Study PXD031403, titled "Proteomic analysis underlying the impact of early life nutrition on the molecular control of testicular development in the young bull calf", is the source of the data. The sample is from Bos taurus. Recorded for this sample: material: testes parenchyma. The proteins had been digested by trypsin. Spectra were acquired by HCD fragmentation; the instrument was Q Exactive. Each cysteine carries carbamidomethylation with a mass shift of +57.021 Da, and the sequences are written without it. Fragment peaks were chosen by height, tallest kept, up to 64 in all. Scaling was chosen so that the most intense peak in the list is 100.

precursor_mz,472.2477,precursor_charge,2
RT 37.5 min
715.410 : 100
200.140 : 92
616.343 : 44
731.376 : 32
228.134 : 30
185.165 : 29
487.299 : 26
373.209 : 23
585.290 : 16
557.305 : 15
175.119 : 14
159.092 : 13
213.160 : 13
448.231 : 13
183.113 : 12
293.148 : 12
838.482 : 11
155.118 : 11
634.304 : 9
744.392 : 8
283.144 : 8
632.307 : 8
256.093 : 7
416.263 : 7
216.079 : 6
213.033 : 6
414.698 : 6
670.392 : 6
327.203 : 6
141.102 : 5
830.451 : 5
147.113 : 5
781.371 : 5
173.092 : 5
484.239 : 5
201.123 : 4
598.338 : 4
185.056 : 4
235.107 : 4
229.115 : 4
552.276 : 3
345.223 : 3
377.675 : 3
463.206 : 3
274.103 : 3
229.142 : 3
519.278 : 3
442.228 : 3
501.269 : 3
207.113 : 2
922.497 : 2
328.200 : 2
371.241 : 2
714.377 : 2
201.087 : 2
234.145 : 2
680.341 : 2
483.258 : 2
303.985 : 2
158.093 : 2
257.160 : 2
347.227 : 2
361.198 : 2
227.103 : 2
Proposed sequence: DSALGEVPR [90%]
Elemental formula: C39H66N12O15
Theoretical neutral mass: 942.4771 Da
Mass error: +4.0 ppm
Intensity explained: 8%
Bond coverage: 4 of 8
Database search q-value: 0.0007
Source protein: Supervillin (SVIL, O46385)
Species: Bos taurus
Observed mass: 942.481 Da
Explained peaks: 158.093 is y1-NH3+, 175.119 is y1+, 185.056 is b2-H2O+, 256.093 is b3-H2O+, 274.103 is b3+, 371.241 is y3+, 483.258 is y4-NH3+, 557.305 is y5+, 670.392 is y6+
Another precursor seems to contribute: YFDGDLSK (2+, m/z 472.72): 147.113 is y1+, 234.145 is y2+, 347.227 is y3+, 519.278 is y5+, 634.304 is y6+, 781.371 is y7+